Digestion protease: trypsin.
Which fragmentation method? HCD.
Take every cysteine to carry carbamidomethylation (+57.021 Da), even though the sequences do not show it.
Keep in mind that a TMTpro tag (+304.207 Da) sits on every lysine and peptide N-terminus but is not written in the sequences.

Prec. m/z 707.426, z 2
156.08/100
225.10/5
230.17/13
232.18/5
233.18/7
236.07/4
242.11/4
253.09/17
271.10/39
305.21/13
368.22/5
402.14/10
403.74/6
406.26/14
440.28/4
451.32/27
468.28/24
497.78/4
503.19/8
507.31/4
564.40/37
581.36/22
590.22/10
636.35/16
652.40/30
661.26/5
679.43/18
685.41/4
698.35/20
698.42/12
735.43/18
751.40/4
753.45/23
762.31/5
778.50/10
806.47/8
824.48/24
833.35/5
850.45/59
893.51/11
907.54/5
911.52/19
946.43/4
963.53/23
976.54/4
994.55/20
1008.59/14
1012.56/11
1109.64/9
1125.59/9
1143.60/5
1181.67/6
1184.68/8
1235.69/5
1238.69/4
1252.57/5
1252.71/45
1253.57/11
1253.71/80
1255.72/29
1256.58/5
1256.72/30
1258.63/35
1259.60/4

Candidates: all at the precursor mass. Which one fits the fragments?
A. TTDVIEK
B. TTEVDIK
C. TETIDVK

B, i.e. TTEVDIK. Matched b and y ions per candidate: 6 for A, 12 for B and 7 for C.

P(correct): 99%
Fragment assignments: 305.21 intact tag, 406.26 b1, 451.32 y1, 507.31 b2, 564.40 y2, 636.35 b3, 679.43 y3, 698.42 parent-H2O++, 735.43 b4, 778.50 y4, 850.45 b5, 907.54 y5, 963.53 b6, 1008.59 y6